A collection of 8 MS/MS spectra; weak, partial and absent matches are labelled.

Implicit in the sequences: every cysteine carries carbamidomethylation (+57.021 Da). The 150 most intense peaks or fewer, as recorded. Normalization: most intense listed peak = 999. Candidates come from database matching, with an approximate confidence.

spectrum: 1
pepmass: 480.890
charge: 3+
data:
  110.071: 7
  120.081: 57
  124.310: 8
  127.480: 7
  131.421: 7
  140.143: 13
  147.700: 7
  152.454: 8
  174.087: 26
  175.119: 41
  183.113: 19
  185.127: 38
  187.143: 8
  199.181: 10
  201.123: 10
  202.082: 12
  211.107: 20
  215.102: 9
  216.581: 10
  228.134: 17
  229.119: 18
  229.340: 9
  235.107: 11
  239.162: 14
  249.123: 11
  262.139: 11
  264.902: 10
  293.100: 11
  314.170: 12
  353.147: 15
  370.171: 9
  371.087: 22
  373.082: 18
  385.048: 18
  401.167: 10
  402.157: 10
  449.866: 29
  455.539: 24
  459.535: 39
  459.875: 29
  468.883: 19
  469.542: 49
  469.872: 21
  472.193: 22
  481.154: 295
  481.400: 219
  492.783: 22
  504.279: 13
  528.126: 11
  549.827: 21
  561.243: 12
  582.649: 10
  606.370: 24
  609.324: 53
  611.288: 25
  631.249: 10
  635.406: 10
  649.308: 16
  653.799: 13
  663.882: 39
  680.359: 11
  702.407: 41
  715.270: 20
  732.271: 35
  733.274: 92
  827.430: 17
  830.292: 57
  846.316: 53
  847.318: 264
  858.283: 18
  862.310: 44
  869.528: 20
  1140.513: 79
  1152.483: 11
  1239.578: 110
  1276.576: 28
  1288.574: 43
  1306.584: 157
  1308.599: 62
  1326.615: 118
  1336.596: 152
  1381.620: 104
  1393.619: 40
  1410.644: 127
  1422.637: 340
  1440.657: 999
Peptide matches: unknown

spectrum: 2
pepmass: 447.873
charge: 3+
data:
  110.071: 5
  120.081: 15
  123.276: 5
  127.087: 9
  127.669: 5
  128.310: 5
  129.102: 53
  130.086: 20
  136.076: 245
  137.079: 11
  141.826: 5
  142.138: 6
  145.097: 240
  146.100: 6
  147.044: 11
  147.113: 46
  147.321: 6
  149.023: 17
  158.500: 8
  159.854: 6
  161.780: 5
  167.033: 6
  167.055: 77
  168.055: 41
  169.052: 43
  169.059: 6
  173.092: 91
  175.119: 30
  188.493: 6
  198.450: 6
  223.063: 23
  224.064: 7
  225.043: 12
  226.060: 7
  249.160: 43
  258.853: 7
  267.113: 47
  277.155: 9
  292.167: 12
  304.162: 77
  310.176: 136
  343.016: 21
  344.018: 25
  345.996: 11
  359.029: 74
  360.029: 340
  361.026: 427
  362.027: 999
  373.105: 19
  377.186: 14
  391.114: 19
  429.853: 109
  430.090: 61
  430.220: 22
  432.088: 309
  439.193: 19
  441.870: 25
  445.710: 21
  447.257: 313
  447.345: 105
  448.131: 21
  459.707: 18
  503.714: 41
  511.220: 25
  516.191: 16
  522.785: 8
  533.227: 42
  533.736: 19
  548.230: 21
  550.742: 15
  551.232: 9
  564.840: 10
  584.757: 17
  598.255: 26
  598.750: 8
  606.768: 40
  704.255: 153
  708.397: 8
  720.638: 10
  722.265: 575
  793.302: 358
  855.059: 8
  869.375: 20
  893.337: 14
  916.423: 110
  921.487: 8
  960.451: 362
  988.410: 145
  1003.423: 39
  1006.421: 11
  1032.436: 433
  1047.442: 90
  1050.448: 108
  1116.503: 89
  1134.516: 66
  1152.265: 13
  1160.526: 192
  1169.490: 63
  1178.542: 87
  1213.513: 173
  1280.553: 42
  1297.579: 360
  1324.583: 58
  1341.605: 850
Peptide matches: unassigned

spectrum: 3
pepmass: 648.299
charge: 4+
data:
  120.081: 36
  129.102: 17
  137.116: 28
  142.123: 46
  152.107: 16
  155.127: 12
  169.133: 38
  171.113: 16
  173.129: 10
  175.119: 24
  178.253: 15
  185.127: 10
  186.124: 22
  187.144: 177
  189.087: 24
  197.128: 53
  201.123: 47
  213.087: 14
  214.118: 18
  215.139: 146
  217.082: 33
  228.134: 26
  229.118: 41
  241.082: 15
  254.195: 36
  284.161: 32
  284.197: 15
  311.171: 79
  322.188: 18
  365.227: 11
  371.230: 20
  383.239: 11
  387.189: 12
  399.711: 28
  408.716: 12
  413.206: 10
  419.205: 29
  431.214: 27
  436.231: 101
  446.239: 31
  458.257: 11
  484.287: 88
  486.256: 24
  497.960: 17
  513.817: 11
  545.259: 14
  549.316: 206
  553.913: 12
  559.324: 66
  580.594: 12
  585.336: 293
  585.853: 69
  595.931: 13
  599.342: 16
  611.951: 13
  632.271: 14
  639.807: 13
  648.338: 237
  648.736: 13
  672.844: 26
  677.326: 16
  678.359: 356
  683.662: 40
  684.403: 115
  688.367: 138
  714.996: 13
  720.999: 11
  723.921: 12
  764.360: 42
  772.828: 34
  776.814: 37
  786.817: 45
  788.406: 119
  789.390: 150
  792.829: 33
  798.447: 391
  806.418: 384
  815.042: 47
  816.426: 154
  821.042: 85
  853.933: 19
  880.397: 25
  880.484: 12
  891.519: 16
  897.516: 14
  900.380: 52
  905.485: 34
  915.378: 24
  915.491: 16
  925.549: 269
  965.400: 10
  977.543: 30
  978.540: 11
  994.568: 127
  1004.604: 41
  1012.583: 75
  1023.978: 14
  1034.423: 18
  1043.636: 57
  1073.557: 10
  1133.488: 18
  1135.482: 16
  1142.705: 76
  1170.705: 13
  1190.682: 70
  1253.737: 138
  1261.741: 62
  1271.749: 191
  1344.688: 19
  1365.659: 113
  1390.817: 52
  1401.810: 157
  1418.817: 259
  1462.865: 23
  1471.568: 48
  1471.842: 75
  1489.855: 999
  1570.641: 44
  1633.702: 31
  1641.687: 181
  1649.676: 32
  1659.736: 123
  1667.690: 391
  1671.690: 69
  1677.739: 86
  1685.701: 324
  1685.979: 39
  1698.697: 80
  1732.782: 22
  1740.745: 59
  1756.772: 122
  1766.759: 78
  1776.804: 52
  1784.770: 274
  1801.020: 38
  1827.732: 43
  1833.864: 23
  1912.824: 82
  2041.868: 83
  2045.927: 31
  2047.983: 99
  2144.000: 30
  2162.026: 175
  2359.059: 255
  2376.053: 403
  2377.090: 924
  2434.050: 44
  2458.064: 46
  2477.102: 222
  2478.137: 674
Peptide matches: {"ITSENPDEGFKPSSGTVQELNFR with a calcium ion in place of two protons (+37.947 Da); the site is not settled": "probable, 90%"}
Annotated peaks: {"175.119": "y1", "322.188": "y2", "436.231": "y3", "549.316": "y4", "678.359": "y5", "806.418": "y6", "905.485": "y7", "611.951": "y16+++", "2045.927": "y18", "2376.053": "y21", "2477.102": "y22", "215.139": "b2", "431.214": "b4", "545.259": "b5", "792.829": "b15++", "1685.701": "b16", "1784.770": "b17", "1912.824": "b18", "2041.868": "b19", "419.205": "y3-NH3", "788.406": "y6-H2O", "789.390": "y6-NH3", "197.128": "b2-H2O", "284.161": "b3-H2O", "413.206": "b4-H2O", "1667.690": "b16-H2O", "1766.759": "b17-H2O", "187.144": "a2", "1756.772": "a17", "120.081": "immonium F"}

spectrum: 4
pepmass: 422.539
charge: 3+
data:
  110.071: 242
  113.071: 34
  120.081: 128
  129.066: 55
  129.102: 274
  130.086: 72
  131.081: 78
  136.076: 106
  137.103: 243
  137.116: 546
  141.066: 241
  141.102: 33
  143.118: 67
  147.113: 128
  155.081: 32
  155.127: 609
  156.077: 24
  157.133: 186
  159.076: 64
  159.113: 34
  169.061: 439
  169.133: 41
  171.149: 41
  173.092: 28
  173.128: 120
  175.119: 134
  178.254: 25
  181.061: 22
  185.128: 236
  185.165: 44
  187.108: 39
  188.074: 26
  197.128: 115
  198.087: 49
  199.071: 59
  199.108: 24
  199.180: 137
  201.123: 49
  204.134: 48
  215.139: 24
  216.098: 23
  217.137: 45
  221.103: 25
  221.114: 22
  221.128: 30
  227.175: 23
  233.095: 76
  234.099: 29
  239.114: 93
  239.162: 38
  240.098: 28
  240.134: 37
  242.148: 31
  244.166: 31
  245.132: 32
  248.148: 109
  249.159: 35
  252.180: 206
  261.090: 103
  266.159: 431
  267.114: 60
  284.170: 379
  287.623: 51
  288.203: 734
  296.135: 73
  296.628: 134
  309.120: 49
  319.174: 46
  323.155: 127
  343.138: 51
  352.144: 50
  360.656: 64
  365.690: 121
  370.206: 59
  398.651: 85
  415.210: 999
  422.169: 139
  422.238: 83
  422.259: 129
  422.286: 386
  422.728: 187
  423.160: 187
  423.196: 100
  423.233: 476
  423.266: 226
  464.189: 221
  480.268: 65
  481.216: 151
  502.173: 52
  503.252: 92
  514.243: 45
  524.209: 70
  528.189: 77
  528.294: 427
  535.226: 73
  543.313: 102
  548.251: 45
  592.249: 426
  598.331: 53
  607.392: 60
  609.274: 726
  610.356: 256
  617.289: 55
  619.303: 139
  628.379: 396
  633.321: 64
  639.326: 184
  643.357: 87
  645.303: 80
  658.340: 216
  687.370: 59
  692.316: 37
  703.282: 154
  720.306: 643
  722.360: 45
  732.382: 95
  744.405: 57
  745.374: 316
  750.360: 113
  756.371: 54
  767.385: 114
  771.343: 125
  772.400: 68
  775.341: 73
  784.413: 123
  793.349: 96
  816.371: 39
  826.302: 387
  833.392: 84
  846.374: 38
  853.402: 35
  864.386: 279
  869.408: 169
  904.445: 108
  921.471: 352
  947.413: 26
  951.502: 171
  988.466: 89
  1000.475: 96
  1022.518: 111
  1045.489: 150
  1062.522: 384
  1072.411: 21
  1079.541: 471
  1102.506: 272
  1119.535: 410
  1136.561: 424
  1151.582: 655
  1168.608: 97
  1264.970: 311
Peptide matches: {"EGGTHQQLMEK(+8)": "secure, 99%"}
Annotated peaks: {"155.127": "y1", "284.170": "y2", "415.210": "y3", "528.294": "y4", "784.413": "y6", "921.471": "y7", "1022.518": "y8", "1079.541": "y9", "1136.561": "y10", "137.116": "y1-H2O", "266.159": "y2-H2O", "639.326": "y5-NH3", "767.385": "y6-NH3", "904.445": "y7-NH3", "503.252": "y8-NH3++", "1062.522": "y9-NH3", "1119.535": "y10-NH3", "169.061": "b2-H2O", "464.189": "b5-H2O", "592.249": "b6-H2O", "296.628": "b6-H2O++", "720.306": "b7-H2O", "360.656": "b7-H2O++", "833.392": "b8-H2O", "159.076": "a2", "216.098": "a3", "217.137": "internal-LM-CO", "221.103": "internal-TH-H2O", "233.095": "internal-ME-CO", "239.114": "internal-TH", "242.148": "internal-QL", "245.132": "internal-LM", "261.090": "internal-ME", "296.135": "internal-GTH", "370.206": "internal-QQL", "110.071": "immonium H", "234.099": "internal-ME-CO isotope"}

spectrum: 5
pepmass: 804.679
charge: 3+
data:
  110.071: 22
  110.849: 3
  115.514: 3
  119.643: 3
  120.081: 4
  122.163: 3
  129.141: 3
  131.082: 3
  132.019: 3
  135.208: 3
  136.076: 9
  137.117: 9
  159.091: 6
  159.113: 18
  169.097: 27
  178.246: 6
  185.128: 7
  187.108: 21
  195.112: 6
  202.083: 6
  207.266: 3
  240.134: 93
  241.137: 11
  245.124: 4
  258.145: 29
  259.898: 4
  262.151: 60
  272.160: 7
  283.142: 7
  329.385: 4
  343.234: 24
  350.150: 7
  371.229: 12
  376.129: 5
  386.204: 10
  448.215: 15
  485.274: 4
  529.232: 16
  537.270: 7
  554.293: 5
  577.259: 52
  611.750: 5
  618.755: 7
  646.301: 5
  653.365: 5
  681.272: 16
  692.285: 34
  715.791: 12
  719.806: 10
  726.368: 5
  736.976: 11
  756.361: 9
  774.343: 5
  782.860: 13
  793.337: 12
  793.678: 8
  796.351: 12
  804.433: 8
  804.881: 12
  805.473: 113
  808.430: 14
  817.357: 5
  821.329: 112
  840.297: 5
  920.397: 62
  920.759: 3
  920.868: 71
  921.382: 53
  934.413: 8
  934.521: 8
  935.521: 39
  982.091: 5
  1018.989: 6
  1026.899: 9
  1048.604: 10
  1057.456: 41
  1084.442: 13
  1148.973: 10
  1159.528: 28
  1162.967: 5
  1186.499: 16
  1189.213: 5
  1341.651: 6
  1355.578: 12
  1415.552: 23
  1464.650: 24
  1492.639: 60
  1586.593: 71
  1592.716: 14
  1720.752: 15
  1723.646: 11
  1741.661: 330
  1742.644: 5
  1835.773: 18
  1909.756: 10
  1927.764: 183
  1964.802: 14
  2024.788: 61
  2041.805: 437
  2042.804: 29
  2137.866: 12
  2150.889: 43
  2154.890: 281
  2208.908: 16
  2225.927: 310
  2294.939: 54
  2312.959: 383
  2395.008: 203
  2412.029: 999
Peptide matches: {"VSENDFEDLLSNQGFSSRSDK with a calcium ion in place of two protons (+37.947 Da); the site is not settled": "uncertain, 40%"}
Annotated peaks: {"921.382": "y8", "796.351": "y14++", "1720.752": "y15", "934.413": "y16++", "2225.927": "y19", "2312.959": "y20", "187.108": "b2", "692.285": "b6", "821.329": "b7", "1964.802": "y17-H2O", "2208.908": "y19-NH3", "2294.939": "y20-H2O", "169.097": "b2-H2O", "159.113": "a2", "793.337": "a7", "2412.029": "precursor", "120.081": "immonium F"}

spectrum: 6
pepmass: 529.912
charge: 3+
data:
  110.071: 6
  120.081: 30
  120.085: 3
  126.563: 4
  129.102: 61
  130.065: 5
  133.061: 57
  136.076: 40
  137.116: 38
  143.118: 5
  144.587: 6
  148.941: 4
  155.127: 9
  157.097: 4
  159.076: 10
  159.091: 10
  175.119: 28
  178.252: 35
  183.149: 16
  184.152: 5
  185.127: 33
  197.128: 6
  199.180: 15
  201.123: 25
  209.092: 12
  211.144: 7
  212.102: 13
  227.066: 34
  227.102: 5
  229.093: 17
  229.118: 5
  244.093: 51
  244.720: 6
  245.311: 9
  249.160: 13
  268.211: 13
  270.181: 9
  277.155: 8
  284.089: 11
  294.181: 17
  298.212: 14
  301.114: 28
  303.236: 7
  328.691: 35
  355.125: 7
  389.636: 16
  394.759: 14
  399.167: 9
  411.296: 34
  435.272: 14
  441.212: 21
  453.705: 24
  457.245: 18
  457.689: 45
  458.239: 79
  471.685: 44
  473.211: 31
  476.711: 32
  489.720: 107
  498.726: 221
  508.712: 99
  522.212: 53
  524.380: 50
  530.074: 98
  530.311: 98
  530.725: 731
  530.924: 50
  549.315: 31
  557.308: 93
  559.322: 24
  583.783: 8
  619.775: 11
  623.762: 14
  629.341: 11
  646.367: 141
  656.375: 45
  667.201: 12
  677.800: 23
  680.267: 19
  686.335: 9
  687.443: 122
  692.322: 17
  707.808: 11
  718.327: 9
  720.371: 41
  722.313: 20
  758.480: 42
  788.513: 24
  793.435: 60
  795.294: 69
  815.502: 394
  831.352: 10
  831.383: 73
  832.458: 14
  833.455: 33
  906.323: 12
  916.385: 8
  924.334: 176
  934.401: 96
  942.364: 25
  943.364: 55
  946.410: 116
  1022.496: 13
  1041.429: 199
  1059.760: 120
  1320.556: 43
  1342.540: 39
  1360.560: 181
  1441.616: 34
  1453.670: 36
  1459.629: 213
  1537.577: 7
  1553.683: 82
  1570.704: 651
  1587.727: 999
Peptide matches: {"KVNNADDFPNLFR + a calcium ion in place of two protons (+37.947 Da) (site open)": "probable, 90%"}
Annotated peaks: {"175.119": "y1", "435.272": "y3", "549.315": "y4", "646.367": "y5", "793.435": "y6", "946.410": "y7", "623.762": "y10++", "1360.560": "y11", "1459.629": "y12", "795.294": "b7", "942.364": "b8", "471.685": "b8++", "629.341": "y5-NH3", "522.212": "y8-H2O++", "1342.540": "y11-H2O", "1441.616": "y12-H2O", "211.144": "b2-NH3", "389.636": "b7-NH3++", "1587.727": "precursor", "120.081": "immonium F"}

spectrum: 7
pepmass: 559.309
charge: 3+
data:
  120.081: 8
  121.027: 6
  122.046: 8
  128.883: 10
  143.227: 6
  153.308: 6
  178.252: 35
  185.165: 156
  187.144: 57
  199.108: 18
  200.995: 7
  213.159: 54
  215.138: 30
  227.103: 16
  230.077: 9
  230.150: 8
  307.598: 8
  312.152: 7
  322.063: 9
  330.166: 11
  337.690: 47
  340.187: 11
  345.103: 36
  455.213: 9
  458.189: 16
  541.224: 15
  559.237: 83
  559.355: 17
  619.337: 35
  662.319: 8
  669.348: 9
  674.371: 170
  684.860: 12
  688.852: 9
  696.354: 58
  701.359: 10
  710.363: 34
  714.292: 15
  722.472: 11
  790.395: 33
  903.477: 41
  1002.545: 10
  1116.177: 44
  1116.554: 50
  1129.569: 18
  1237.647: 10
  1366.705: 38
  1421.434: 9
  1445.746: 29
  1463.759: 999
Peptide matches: {"LVPELDTIVPLESTK with a sodium ion in place of a proton (+21.982 Da); the site is not settled": "uncertain, 40%"}
Annotated peaks: {"674.371": "y6", "337.690": "y6++", "619.337": "y11++", "1366.705": "y12", "1463.759": "y13", "213.159": "b2", "790.395": "b7", "903.477": "b8", "1002.545": "b9", "230.150": "y2-H2O", "1445.746": "y13-H2O", "185.165": "a2", "187.144": "internal-TI-CO", "199.108": "internal-PE-CO", "215.138": "internal-TI", "227.103": "internal-PE", "330.166": "internal-LES", "340.187": "internal-PEL"}

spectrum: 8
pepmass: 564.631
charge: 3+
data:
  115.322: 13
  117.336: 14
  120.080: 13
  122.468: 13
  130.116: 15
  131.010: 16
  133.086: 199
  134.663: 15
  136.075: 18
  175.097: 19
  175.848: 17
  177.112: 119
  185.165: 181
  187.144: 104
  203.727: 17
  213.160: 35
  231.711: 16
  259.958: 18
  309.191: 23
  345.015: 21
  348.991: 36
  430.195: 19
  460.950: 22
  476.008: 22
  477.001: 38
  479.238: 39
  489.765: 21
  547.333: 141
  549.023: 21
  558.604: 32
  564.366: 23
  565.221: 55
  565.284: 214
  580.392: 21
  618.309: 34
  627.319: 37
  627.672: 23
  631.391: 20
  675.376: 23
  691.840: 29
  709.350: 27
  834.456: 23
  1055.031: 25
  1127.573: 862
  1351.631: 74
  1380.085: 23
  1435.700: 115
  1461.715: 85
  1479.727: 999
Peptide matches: no reliable match

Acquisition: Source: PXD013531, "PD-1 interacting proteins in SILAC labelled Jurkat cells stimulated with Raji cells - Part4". The analysed material came from Homo sapiens. The digest was prepared with trypsin. Source instrument: Orbitrap Fusion Lumos. Where isotope peaks gave a fragment's charge, it was converted to its singly charged m/z.